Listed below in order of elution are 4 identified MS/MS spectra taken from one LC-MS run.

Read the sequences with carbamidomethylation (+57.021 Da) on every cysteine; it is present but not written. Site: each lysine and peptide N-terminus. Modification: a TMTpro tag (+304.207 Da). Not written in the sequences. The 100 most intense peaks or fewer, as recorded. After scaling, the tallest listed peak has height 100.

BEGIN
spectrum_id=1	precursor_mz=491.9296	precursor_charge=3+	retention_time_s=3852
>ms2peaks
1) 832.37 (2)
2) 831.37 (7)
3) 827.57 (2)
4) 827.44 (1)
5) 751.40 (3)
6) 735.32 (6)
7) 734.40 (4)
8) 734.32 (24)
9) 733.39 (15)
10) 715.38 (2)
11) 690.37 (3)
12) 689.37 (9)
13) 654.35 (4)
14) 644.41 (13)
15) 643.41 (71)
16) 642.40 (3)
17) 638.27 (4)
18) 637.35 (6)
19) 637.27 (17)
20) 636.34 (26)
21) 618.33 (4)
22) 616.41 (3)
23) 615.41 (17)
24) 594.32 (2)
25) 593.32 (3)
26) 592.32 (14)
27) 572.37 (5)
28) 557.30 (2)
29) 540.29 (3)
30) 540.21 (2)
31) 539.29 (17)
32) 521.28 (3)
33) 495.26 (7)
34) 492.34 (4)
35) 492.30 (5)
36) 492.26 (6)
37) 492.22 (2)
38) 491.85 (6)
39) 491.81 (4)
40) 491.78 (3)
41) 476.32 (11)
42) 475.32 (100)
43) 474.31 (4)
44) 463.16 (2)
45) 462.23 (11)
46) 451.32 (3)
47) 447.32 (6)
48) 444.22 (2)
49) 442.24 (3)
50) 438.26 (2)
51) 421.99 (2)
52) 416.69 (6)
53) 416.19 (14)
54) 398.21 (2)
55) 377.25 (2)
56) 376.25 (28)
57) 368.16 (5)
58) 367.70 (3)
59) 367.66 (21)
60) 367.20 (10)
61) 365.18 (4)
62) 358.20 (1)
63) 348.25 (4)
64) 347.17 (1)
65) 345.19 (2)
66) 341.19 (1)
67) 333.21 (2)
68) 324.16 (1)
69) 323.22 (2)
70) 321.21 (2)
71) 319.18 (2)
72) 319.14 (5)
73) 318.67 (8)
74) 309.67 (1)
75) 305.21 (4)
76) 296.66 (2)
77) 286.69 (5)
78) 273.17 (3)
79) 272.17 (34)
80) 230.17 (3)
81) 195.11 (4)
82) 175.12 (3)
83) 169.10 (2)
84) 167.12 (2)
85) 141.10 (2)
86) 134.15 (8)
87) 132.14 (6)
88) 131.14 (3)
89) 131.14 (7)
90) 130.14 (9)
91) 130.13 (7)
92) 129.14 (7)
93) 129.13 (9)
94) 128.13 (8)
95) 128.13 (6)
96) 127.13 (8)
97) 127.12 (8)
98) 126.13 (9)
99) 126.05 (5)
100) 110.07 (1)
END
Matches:
1. AVPAPPPTS(ph)PR	95%
Peptide ends: one end was not made by the enzyme
Peak identities: tag reporter at 126.13, tag reporter at 127.12, tag reporter at 127.13, tag reporter at 128.13, tag reporter at 128.13, tag reporter at 129.13, tag reporter at 129.14, tag reporter at 130.13, tag reporter at 130.14, tag reporter at 131.14, tag reporter at 131.14, tag reporter at 132.14, tag reporter at 134.15, internal-PA-CO at 141.10, internal-PP-CO at 167.12, internal-PA at 169.10, y1 at 175.12, internal-PP at 195.11, y2 at 272.17, y2 M+1 at 273.17, intact tag at 305.21, y6-H3PO4^2 at 318.67, y5^2 at 319.14, y6-H3PO4^2 M+1 at 319.18, y3-H3PO4 at 341.19, a1 at 348.25, y7-H3PO4^2 at 367.20, y6^2 at 367.66, y7-H3PO4^2 M+1 at 367.70, y6^2 M+1 at 368.16, b1 at 376.25, b1 M+1 at 377.25, y7^2 at 416.19, y7^2 M+1 at 416.69, y4-H3PO4 at 442.24, a2 at 447.32, internal-PPTS(ph) at 463.16, b2 at 475.32, b2 M+1 at 476.32, y5-H3PO4 at 539.29, y4 at 540.21, y5-H3PO4 M+1 at 540.29, b3 at 572.37, a4 at 615.41, a4 M+1 at 616.41, y6-H3PO4 at 636.34, y5 at 637.27, y6-H3PO4 M+1 at 637.35, y5 M+1 at 638.27, b4 at 643.41, b4 M+1 at 644.41, y7-H3PO4 at 733.39, y6 at 734.32, y7-H3PO4 M+1 at 734.40, y6 M+1 at 735.32, y7 at 831.37, y7 M+1 at 832.37

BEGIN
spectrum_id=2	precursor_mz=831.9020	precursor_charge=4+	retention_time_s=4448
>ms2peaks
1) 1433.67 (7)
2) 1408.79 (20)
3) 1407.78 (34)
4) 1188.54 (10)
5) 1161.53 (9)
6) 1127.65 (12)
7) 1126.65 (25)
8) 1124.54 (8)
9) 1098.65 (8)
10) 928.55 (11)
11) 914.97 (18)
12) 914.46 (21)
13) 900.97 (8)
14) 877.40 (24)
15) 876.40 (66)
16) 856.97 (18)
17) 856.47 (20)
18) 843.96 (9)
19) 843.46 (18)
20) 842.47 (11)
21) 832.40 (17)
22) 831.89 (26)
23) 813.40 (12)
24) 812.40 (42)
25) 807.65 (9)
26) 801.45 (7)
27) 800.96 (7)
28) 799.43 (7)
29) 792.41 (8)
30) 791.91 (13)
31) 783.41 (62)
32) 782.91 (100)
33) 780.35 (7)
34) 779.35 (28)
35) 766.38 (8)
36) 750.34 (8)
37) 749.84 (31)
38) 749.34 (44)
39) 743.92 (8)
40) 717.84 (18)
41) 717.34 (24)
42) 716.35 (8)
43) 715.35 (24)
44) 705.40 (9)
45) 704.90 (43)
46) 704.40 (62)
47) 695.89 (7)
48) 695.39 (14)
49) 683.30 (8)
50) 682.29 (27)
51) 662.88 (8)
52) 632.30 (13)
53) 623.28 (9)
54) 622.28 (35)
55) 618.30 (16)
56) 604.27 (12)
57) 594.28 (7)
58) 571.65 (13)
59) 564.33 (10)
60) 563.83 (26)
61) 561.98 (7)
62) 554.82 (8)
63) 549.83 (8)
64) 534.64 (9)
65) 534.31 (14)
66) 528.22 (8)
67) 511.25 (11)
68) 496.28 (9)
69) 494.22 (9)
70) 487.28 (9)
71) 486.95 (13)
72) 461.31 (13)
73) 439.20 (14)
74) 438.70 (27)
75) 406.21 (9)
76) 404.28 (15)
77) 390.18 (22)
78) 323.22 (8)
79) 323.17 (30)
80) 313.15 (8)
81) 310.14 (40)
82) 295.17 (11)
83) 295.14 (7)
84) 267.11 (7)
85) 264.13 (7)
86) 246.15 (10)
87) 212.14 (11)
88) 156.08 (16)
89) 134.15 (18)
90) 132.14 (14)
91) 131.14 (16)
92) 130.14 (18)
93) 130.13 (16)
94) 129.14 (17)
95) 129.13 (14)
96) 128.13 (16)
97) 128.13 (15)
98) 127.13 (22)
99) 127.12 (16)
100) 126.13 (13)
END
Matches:
1. RPTTPAPTPTT(ph)PPQPPDPSQPPPGPM(ox)QH	85%
Peak identities: tag reporter at 126.13, tag reporter at 127.12, tag reporter at 127.13, tag reporter at 128.13, tag reporter at 128.13, tag reporter at 129.13, tag reporter at 129.14, tag reporter at 130.13, tag reporter at 130.14, tag reporter at 131.14, tag reporter at 132.14, tag reporter at 134.15, y1 at 156.08, y2-NH3 at 267.11, internal-PSQ-H2O at 295.14, internal-PPD at 310.14, internal-PSQ at 313.15, internal-PPQ at 323.17, y7^2 at 390.18, y8^2 at 438.70, y8^2 M+1 at 439.20, b1 at 461.31, y9-NH3^2 at 494.22, y4 at 528.22, b8-H2O^2 at 554.82, b8^2 at 563.83, b8^2 M+1 at 564.33, y6-CH4SO at 618.30, internal-PPDPSQ at 622.28, internal-PPDPSQ M+1 at 623.28, internal-PPQPPD at 632.30, b10^2 at 662.88, y6 at 682.29, y6 M+1 at 683.30, b11-H3PO4^2 at 704.40, b11-H3PO4^2 M+1 at 704.90, b11-H3PO4^2 M+2 at 705.40, y7-CH4SO at 715.35, y7-CH4SO M+1 at 716.35, y14-CH4SO^2 at 717.34, y14-CH4SO^2 M+1 at 717.84, y14^2 at 749.34, y14^2 M+1 at 749.84, y14^2 M+2 at 750.34, y7 at 779.35, y7 M+1 at 780.35, y8-CH4SO at 812.40, y8-CH4SO M+1 at 813.40, y8 at 876.40, y8 M+1 at 877.40, b14^2 at 914.46, b14^2 M+1 at 914.97, b6 at 928.55, a8 at 1098.65, y11-CH4SO at 1124.54, b8 at 1126.65, b8 M+1 at 1127.65, y11 at 1188.54, b11-H3PO4 at 1407.78, b11-H3PO4 M+1 at 1408.79, y14-CH4SO at 1433.67

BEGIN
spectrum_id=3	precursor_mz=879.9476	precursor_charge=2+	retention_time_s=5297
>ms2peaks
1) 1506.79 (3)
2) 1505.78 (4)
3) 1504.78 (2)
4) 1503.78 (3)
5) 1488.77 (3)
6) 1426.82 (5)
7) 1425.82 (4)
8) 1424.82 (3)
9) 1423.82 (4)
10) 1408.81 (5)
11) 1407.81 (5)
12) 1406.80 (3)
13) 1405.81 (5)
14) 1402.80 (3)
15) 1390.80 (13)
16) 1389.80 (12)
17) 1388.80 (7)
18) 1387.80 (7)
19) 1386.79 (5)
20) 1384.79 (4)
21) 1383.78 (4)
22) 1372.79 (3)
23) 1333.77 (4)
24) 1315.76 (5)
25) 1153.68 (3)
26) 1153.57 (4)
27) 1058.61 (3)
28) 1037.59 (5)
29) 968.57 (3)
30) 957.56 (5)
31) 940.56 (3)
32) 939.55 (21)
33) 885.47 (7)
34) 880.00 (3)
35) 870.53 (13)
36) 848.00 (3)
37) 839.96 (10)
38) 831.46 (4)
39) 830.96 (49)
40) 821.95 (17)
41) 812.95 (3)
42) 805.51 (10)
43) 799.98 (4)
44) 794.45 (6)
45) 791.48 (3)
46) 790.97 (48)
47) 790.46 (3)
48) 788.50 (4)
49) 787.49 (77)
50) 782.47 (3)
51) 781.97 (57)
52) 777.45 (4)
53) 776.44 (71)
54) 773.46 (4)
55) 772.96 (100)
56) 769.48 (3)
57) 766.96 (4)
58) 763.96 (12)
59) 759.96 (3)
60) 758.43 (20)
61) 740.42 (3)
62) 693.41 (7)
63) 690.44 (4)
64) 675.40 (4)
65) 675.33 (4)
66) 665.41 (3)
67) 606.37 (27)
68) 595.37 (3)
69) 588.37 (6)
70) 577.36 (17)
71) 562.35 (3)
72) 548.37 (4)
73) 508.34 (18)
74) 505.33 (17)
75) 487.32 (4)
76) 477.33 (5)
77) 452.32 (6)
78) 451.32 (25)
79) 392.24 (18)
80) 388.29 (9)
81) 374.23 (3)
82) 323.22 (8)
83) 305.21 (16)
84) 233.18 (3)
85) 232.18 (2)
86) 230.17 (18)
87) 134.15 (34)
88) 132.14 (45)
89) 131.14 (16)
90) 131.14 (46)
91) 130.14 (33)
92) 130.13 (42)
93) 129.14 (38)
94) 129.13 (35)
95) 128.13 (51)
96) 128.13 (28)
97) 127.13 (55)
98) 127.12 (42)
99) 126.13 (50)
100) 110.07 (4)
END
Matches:
1. SITST(ph)PLS(ph)GK	90%
2. SITS(ph)TPLS(ph)GK	5%
Peak identities (first sequence): tag reporter at 126.13, tag reporter at 127.12, tag reporter at 127.13, tag reporter at 128.13, tag reporter at 128.13, tag reporter at 129.13, tag reporter at 129.14, tag reporter at 130.13, tag reporter at 130.14, tag reporter at 131.14, tag reporter at 131.14, tag reporter at 132.14, tag reporter at 134.15, intact tag at 305.21, b1 at 392.24, y1 at 451.32, y1 M+1 at 452.32, a2 at 477.33, b2-H2O at 487.32, b2 at 505.33, y2 at 508.34, y3-H3PO4 at 577.36, b3-H2O at 588.37, b3 at 606.37, a4 at 665.41, y3 at 675.33, b4-H2O at 675.40, y4-H3PO4 at 690.44, b4 at 693.41, b5-H3PO4 at 776.44, b5-H3PO4 M+1 at 777.45, y5-H3PO4 at 787.49, y5-H3PO4 M+1 at 788.50, precursor-H3PO4^2 at 830.96, precursor-H3PO4^2 M+1 at 831.46, y5 at 885.47, b8-H3PO4 at 1153.57

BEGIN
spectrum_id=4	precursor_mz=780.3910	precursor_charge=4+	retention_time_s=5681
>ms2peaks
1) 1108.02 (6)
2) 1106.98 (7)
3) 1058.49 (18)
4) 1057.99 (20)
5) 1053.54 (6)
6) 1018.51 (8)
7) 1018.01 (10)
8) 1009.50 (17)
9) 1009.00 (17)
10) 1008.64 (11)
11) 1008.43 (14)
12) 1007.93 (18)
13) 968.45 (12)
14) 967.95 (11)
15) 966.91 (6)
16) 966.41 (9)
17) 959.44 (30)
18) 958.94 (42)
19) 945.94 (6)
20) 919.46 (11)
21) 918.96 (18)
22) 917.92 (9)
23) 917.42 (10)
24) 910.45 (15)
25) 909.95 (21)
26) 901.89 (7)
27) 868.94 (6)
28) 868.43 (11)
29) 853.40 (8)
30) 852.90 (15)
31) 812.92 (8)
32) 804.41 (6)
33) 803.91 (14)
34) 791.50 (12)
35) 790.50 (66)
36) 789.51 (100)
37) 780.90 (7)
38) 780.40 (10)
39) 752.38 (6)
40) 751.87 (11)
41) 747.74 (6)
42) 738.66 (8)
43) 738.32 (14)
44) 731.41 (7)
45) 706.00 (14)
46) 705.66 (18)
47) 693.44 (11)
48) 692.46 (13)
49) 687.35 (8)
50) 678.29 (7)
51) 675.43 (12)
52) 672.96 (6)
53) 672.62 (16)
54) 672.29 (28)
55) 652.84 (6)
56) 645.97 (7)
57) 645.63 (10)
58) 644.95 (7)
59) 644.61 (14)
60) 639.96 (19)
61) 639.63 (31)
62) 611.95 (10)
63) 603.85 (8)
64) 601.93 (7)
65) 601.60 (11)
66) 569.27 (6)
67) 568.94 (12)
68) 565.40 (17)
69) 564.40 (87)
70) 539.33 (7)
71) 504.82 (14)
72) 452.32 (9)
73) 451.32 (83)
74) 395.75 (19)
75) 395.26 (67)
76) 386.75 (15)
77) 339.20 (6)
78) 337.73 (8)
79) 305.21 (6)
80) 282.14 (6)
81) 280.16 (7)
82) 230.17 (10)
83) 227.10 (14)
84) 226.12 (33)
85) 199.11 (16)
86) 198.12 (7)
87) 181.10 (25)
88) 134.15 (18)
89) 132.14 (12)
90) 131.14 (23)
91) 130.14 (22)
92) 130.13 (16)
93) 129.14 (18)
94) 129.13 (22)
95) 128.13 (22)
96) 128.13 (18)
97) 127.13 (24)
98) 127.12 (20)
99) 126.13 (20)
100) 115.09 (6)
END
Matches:
1. KRDS(ph)ES(ph)ESDETPTVPQLK	98%
Peak identities: tag reporter at 126.13, tag reporter at 127.12, tag reporter at 127.13, tag reporter at 128.13, tag reporter at 128.13, tag reporter at 129.13, tag reporter at 129.14, tag reporter at 130.13, tag reporter at 130.14, tag reporter at 131.14, tag reporter at 132.14, tag reporter at 134.15, internal-TP-H2O at 181.10, internal-PQ-CO at 198.12, internal-TP at 199.11, internal-PQ at 226.12, intact tag at 305.21, internal-PQL at 339.20, y4-NH3^2 at 386.75, y4^2 at 395.26, y1 at 451.32, y1 M+1 at 452.32, b3^2 at 504.82, b4-H3PO4^2 at 539.33, y2 at 564.40, y2 M+1 at 565.40, b9^3 at 601.60, b9^3 M+1 at 601.93, b5-H3PO4^2 at 603.85, b10^3 at 644.61, b10^3 M+1 at 644.95, b5^2 at 652.84, y3-NH3 at 675.43, b11^3 at 678.29, b6-H3PO4^2 at 687.35, y3 at 692.46, b7-H3PO4^2 at 751.87, b7-H3PO4^2 M+1 at 752.38, y4 at 789.51, b9-H3PO4^2 at 852.90, b9-H3PO4^2 M+1 at 853.40, b9^2 at 901.89, b10-H3PO4^2 at 917.42, b10-H3PO4^2 M+1 at 917.92, b10^2 at 966.41, b10^2 M+1 at 966.91, b11-H3PO4^2 at 967.95, b11-H3PO4^2 M+1 at 968.45, b11-H2O^2 at 1007.93, b11-H2O^2 M+1 at 1008.43, b3 at 1008.64, b13-H2O^2 at 1106.98

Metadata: Sample conditions: fraction: 6. The peptides come from proteins digested with trypsin. Fragmentation mode: HCD.